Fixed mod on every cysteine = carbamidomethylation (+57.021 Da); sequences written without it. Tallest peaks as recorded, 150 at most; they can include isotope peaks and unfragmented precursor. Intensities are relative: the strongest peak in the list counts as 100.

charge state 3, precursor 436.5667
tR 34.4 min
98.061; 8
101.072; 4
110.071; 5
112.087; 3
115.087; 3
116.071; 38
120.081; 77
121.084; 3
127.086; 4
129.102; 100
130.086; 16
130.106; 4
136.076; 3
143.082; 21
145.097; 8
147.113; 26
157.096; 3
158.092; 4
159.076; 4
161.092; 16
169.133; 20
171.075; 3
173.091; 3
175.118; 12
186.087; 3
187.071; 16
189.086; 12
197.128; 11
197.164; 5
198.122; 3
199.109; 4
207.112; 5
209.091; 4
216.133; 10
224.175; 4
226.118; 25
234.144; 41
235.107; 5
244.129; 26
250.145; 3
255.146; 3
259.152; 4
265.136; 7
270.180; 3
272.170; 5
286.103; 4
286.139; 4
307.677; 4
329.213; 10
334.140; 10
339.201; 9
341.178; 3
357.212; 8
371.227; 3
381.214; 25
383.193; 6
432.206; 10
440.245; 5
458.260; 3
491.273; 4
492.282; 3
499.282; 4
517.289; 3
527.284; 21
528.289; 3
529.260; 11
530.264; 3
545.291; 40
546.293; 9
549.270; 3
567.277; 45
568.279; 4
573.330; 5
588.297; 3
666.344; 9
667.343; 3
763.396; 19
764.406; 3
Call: STDKIPVGEFSK [very high]
Molecular formula: C58H94N14O20 | Explained intensity: 72% | Cleavages seen: 8 of 11 | Measured neutral mass: 1306.678 Da
Assignments: y1 147.113, y2 234.144, y3 381.214, y5 567.277, y6 666.344, y7 763.396, b2 189.086, b4 432.206, b5 545.291, y1-H2O 129.102, y1-NH3 130.086, y2-H2O 216.133, y5-H2O 549.270, b2-H2O 171.075, b3-H2O 286.103, b5-H2O 527.284, b10-NH3^2 529.260, a2 161.092, internal-VG 157.096, internal-GE-CO 159.076, internal-PV-CO 169.133, internal-GE 187.071, internal-PV 197.128, internal-FS-CO 207.112, internal-FS 235.107, internal-DK 244.129, internal-VGE 286.139, internal-GEF 334.140, internal-DKI 357.212, internal-PVGE 383.193, internal-TDKI 458.260, immonium F 120.081, immonium F isotope 121.084, y1-H2O isotope 130.106, b5-H2O isotope 528.289, b5 isotope 546.293, y5 isotope 568.279, y6 isotope 667.343, y7 isotope 764.406

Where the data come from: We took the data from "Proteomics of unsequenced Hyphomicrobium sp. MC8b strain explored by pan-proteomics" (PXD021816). This one is from Hyphomicrobium sp. MC8b. Cell pellets lysed in LDS buffer with bead beating; short SDS-PAGE, single gel band in-gel trypsin digestion; nanoLC C18 90-min gradient on Q Exactive HF, Top20 data-dependent HCD, label-free quantification. Sample details: strain: MC8b; material: cells; medium: mineral minimal medium; time: exponential phase; genome: PRJEB40967. Protease for the digest: trypsin. The mass spectrometer was Q Exactive HF.